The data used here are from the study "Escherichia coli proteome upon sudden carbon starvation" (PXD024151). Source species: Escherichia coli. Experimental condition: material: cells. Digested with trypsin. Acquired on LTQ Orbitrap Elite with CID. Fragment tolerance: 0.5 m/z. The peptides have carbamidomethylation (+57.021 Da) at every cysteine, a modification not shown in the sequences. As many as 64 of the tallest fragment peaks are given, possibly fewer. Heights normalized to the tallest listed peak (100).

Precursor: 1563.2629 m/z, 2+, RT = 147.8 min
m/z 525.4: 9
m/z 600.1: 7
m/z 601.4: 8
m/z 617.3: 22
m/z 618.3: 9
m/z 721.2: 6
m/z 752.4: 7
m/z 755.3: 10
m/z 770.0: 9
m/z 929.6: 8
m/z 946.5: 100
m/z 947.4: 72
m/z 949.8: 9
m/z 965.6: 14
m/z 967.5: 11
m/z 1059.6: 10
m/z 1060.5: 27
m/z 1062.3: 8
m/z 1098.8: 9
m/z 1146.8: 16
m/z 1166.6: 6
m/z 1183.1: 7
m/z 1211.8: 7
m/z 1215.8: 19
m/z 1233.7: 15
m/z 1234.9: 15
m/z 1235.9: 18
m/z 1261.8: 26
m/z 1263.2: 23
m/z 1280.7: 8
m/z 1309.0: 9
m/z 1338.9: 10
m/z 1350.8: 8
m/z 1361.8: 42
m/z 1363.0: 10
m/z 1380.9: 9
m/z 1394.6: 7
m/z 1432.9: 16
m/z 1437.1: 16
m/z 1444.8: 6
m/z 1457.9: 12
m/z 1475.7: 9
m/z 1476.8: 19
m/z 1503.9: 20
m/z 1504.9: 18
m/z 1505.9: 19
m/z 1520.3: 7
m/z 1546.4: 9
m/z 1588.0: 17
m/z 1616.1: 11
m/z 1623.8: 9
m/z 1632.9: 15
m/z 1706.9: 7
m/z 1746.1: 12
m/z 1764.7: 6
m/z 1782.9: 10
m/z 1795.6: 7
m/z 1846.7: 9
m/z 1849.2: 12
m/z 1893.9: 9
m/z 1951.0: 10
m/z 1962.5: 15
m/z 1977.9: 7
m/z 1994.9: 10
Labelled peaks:
m/z 617.3: y5
m/z 946.5: y8 +PMT
m/z 1059.6: y9 +L
m/z 1146.8: y10 +S
m/z 1233.7: y11 +S
m/z 1361.8: y12 +Q
m/z 1432.9: y13 +A
m/z 1503.9: y14 +A
m/z 752.4: y14^2
m/z 1632.9: y15 +E
m/z 1746.1: y16 +L
m/z 1380.9: b12
m/z 929.6: y8-NH3
m/z 1215.8: y11-H2O
m/z 1234.9: y22-H2O^2
m/z 1098.8: b10-H2O
m/z 1261.8: b11-H2O
m/z 1475.7: b13-H2O
m/z 1476.8: b13-NH3
m/z 618.3: y5 iso1
m/z 947.4: y8 iso1
m/z 1363.0: y12 iso1
m/z 1504.9: y14 iso1
Putative peptide: EGNPIESQFNYTLEAAQSSLPMTPMTLR [90%]
Modified residues: none
Elemental formula: C135H213N35O46S2
Share of listed intensity explained: 54%
Backbone bonds with an ion: 10 of 27
Source protein: Lipoprotein NlpE (nlpE, P40710)
Protein positions: 123-150
Order not fixed by the main ion series: E1-T12, P21-T23, P24-R28